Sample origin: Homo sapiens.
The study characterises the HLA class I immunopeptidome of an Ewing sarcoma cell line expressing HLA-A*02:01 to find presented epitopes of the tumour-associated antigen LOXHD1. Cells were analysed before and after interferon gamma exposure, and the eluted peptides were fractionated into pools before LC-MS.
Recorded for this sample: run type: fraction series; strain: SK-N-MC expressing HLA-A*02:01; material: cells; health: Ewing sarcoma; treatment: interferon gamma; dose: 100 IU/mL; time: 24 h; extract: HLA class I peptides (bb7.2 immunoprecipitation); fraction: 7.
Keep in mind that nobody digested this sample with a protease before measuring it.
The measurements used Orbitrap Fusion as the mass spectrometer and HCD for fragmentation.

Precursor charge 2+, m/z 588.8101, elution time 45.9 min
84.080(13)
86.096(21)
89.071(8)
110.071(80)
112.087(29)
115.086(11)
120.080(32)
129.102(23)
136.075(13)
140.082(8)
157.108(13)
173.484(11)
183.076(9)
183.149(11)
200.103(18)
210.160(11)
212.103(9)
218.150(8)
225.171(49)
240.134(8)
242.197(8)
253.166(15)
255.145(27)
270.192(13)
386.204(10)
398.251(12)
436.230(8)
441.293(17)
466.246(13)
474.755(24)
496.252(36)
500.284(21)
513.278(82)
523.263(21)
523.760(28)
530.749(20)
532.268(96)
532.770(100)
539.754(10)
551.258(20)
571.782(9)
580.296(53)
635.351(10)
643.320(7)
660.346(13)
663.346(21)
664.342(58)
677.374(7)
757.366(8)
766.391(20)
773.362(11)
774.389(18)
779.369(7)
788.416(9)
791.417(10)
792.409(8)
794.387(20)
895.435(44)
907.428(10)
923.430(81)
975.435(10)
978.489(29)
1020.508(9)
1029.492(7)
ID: RLQDFNRDL
Chance of being right: 99%
Runners-up: none close
Formula: C50H81N17O16
Mass error: +0.8 ppm
Share of listed intensity explained: 32%
Protein: Angiomotin-like protein 2 (AMOTL2, Q9Y2J4)
Residues: 386-394
Protein's organism: Homo sapiens
Neutral mass: 1175.606 Da
Residues whose order the peaks leave open: R7-D8
Annotation: 86.096 -> imm. L/I; 112.087 -> imm. R-NH3; 120.080 -> imm. F; 242.197 -> a2; 253.166 -> b2-NH3; 270.192 -> b2; 386.204 -> y3-NH3; 398.251 -> b3; 496.252 -> b4-NH3; 513.278 -> b4; 523.263 -> b8++; 580.296 -> prec-NH3++; 643.320 -> b5-NH3; 660.346 -> b5; 664.342 -> y5; 757.366 -> b6-NH3; 774.389 -> b6; 779.369 -> y6; 907.428 -> y7; 1020.508 -> y8
Probable second peptide in the scan: RITEYMEHV (2+, m/z 589.29): 255.145 -> y2; 500.284 -> b4; 663.346 -> b5; 794.387 -> b6; 923.430 -> b7